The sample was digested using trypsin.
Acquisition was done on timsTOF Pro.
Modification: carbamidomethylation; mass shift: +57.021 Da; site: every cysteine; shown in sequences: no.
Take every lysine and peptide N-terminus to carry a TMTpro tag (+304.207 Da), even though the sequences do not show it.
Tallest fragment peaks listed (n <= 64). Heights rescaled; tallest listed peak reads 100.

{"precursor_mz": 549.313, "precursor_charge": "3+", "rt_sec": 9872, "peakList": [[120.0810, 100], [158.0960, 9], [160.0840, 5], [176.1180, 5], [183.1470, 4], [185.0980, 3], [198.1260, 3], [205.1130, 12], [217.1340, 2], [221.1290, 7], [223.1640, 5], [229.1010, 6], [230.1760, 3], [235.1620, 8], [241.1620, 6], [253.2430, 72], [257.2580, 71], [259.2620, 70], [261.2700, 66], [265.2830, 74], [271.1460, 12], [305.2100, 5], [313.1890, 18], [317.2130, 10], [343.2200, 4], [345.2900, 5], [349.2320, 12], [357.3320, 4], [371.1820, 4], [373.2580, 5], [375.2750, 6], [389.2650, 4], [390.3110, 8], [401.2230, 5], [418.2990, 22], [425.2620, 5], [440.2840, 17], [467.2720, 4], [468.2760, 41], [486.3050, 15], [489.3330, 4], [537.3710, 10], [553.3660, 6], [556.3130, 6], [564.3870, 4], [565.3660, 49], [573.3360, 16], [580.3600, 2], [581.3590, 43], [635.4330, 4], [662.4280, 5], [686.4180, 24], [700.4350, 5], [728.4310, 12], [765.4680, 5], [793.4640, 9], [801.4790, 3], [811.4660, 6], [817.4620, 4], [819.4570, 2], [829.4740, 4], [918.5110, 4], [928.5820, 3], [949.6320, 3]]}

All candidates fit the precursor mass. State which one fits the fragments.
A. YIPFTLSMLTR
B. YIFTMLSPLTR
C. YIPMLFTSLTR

B fits best. The matched b and y ions number 2 for A, 9 for B and 2 for C.

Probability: 99%
Peaks accounted for: 120.0810 -> F immonium | 440.2840 -> a1 | 468.2760 -> b1 | 486.3050 -> y4 | 553.3660 -> a2 | 556.3130 -> y5-NH3 | 573.3360 -> y5 | 581.3590 -> b2 | 686.4180 -> y6 | 700.4350 -> a3 | 728.4310 -> b3 | 801.4790 -> a4 | 811.4660 -> b4-H2O | 817.4620 -> y7 | 829.4740 -> b4 | 918.5110 -> y8